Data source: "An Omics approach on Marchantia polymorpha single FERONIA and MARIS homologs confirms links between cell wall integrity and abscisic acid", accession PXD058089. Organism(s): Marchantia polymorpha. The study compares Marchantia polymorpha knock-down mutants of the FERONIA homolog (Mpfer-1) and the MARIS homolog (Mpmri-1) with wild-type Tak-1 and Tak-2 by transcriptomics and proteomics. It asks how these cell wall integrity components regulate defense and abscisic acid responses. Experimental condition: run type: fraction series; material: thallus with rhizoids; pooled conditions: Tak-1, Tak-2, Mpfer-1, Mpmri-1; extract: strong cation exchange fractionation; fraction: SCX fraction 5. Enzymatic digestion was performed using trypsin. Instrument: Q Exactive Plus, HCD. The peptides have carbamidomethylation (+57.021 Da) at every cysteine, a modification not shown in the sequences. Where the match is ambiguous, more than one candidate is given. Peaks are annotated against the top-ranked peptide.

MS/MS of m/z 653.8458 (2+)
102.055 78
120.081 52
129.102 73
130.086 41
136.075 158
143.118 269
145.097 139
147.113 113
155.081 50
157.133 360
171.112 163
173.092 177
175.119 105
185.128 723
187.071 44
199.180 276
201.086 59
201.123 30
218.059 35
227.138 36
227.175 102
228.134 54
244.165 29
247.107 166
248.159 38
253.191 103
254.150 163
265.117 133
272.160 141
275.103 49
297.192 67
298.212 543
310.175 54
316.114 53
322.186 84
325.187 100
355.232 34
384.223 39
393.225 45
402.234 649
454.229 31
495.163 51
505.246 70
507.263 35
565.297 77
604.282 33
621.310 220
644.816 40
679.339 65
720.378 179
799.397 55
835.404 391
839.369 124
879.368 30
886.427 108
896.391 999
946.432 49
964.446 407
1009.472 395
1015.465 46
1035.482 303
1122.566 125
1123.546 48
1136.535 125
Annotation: y1 +K (147.11), y2 +T (248.16), y4 +PG (402.23), y5 +Y (565.30), y6 +N (679.34), y7 +C (839.37), y8 +G (896.39), y9 +I (1009.47), y9++ (505.25), y10 +L (1122.57), b2 +AL (185.13), b3 +L (298.21), y1-H2O (129.10), y1-NH3 (130.09), y4-H2O (384.22), y8-NH3 (879.37), a2 (157.13), PG internal (155.08), LL-CO internal (199.18), GC internal (218.06), LL internal (227.18), GCNY internal (495.16), imm(Y) (136.08)
Assignment: ALLIGCNYPGTK
Conf.: almost certain, 99%
Other possibilities: nothing close
Chemical formula: C58H95N15O17S; Matched intensity: 53%; Bond coverage: 9 of 11; Measured neutral mass: 1305.677 Da
Likely co-fragmented peptide: GLTAEDVNNAFR, 2+, precursor 653.82. Ions: b2 (171.11), y1 (175.12), b3 (272.16), y2 (322.19), y3 (393.23), y4 (507.26), y5 (621.31), y6 (720.38), y7 (835.40), y8 (964.45), y9 (1035.48), y10 (1136.54)